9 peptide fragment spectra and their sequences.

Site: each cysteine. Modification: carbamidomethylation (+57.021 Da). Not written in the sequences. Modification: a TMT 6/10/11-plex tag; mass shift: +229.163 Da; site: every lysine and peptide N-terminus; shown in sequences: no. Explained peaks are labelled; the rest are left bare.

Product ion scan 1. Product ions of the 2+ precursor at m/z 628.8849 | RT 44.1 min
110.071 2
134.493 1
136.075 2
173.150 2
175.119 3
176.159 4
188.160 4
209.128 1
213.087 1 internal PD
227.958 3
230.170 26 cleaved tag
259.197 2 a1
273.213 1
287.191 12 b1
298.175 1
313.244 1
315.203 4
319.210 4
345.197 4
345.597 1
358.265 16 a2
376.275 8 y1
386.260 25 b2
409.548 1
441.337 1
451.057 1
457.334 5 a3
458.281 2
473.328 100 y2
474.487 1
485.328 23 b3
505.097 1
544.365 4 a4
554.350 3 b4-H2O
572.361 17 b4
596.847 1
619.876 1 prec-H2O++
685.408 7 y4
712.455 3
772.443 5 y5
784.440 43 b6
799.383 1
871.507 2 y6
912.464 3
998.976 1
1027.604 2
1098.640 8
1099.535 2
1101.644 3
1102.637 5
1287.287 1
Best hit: GVVSPDPK (99%)
Cleavages seen: 6 of 7 | Protein: Endoribonuclease Arlr (Arlr, Q9VZ49) | Neutral mass: 1255.755 Da

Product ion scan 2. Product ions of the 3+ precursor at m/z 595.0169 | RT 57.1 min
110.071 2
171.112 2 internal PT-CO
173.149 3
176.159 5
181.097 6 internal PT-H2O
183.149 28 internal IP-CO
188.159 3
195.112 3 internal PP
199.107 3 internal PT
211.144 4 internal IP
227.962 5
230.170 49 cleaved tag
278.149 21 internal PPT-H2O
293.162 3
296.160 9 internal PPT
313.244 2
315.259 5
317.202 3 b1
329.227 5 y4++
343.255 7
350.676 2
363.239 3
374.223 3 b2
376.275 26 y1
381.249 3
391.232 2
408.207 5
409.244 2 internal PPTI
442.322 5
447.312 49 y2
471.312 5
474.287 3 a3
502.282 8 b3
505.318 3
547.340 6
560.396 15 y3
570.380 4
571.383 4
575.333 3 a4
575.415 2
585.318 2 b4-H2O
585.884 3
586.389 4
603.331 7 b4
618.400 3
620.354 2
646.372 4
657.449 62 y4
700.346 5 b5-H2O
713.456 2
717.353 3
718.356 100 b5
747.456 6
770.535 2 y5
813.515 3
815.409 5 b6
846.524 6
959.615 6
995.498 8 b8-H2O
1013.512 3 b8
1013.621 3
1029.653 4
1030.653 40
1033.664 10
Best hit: SGQTDPPTIPIAK (99%)
Cleavages seen: 11 of 12 | Protein: Methionine aminopeptidase 2 (und, O61540) | Neutral mass: 1782.029 Da

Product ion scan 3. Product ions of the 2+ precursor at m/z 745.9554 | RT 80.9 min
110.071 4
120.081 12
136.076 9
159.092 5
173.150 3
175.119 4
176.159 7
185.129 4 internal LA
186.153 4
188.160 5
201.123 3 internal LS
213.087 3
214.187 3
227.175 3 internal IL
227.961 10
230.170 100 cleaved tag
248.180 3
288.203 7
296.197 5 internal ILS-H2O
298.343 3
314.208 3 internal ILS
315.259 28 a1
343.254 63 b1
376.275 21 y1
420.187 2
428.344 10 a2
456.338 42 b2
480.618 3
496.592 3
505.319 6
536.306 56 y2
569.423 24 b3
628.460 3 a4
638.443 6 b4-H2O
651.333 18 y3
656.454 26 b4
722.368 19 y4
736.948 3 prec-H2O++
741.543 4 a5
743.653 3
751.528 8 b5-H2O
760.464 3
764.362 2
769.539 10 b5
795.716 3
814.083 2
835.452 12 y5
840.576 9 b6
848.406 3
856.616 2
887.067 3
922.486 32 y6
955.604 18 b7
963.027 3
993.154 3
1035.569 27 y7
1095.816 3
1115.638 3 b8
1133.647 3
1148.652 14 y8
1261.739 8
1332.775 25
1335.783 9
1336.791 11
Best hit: LILSLADCK (99%)
Cleavages seen: 8 of 8 | Protein: RNA cytidine acetyltransferase (l(1)G0020, Q9W3C1) | Neutral mass: 1489.896 Da

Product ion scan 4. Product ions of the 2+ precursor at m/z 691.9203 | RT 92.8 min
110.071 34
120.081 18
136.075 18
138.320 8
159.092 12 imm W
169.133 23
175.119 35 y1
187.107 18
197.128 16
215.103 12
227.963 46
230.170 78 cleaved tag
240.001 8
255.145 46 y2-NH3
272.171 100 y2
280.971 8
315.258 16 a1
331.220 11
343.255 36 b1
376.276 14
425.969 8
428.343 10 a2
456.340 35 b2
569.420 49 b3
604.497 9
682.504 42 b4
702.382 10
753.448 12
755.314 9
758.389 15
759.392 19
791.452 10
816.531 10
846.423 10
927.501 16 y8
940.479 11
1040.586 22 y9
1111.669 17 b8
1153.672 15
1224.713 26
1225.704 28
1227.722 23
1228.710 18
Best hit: LLLLWGGEPR (99%)
Cleavages seen: 6 of 9 | Protein: Uncharacterized protein (Dmel\CG4554, Q9W246) | Neutral mass: 1381.826 Da

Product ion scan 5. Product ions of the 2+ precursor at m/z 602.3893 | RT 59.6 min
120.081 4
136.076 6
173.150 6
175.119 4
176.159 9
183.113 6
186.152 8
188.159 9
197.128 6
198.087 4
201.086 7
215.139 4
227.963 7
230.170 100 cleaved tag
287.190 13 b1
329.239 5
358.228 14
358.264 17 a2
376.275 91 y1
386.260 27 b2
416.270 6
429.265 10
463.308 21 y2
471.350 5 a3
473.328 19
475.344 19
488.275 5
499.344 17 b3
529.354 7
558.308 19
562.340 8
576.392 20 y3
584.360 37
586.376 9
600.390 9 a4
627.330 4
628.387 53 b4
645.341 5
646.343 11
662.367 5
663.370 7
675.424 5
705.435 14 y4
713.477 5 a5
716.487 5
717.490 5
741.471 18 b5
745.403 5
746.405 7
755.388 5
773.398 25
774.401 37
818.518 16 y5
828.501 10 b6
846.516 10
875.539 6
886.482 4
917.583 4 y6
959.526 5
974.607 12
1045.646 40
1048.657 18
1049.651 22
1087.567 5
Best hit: GVLEISK (99%)
Cleavages seen: 6 of 6 | Neutral mass: 1202.764 Da

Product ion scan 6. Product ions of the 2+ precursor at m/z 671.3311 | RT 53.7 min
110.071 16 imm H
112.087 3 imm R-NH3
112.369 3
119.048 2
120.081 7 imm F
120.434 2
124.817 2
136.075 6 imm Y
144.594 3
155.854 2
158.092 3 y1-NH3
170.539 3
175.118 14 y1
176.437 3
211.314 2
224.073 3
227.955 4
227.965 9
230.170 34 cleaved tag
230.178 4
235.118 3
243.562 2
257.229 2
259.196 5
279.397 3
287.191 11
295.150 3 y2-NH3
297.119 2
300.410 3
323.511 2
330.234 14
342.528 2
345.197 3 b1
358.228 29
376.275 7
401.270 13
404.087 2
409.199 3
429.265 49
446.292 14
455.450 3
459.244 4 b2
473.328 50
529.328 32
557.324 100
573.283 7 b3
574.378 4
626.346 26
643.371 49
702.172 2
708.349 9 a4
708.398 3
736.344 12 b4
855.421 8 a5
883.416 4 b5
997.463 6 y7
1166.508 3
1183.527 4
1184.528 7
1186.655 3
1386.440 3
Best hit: DNNYFFHR (90%)
Cleavages seen: 6 of 7 | Protein: Glucosidase II subunit alpha (GCS2alpha, Q7KMM4) | Neutral mass: 1340.648 Da

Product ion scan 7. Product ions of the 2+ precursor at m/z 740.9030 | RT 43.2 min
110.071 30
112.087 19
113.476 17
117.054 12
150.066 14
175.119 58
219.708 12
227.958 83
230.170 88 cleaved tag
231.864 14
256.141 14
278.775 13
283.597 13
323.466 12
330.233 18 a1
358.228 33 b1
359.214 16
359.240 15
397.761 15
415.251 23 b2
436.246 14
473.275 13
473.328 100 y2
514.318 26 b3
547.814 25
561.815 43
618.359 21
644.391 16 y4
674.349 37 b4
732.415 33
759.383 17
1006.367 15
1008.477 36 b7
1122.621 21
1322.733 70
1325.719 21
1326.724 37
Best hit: QGVCYGNPK (99%)
Cleavages seen: 6 of 8 | Protein: serine C-palmitoyltransferase (lace, Q9U912) | Neutral mass: 1479.791 Da

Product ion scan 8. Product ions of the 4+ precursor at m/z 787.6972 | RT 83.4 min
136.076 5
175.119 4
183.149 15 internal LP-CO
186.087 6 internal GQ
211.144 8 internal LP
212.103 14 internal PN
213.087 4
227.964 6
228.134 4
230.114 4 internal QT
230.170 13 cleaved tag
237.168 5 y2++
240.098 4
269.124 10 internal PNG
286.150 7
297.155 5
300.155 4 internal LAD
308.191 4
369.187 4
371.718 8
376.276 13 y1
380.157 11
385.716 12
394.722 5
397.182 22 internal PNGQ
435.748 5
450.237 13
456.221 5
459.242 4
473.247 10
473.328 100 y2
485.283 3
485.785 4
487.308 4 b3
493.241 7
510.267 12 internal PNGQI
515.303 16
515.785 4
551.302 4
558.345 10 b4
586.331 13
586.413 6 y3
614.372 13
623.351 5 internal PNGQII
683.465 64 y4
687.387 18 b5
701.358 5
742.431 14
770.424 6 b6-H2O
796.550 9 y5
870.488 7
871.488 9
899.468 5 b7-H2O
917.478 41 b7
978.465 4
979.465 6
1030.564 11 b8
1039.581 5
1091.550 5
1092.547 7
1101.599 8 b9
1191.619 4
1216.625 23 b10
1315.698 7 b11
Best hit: SLGAETELADVGQQTLPNGQIIPLPK (99%)
Cleavages seen: 13 of 25 | Protein: Carnosine dipeptidase 2, isoform A (Cndp2, Q8MT58) | Neutral mass: 3146.760 Da

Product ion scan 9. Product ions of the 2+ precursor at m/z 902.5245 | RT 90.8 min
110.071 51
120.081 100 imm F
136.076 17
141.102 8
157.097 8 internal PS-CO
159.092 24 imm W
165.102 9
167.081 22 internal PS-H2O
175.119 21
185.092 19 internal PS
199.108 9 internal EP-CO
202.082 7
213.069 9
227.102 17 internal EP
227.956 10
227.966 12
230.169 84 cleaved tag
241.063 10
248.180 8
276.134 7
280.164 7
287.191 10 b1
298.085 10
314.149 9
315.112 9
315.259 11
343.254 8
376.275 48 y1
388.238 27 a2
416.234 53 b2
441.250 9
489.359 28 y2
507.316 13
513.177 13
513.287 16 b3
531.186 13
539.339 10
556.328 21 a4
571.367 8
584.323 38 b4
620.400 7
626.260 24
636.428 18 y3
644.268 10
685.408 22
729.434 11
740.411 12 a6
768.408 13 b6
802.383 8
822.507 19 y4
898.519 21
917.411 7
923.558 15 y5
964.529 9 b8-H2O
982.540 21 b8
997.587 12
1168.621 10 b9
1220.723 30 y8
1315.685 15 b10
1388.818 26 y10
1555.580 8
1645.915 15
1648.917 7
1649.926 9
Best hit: GEPAPSLTWFLK (99%)
Cleavages seen: 10 of 11 | Protein: Bent, isoform F (bt, D1YSG0) | Neutral mass: 1803.034 Da

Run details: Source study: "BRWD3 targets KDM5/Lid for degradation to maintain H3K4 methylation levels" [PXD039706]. Origin (species): Drosophila melanogaster. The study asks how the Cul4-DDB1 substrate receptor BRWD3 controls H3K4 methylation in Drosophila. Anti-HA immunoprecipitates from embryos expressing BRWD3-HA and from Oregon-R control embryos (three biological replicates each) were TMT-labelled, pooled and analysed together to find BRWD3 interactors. Sample conditions: material: embryos; time: 18-24 h after egg laying; extract: anti-HA immunoprecipitation; mixed conditions: BRWD3-HA IP and Oregon-R control IP, 3 replicates each. enzyme=trypsin. Data were collected with HCD fragmentation on Orbitrap Fusion.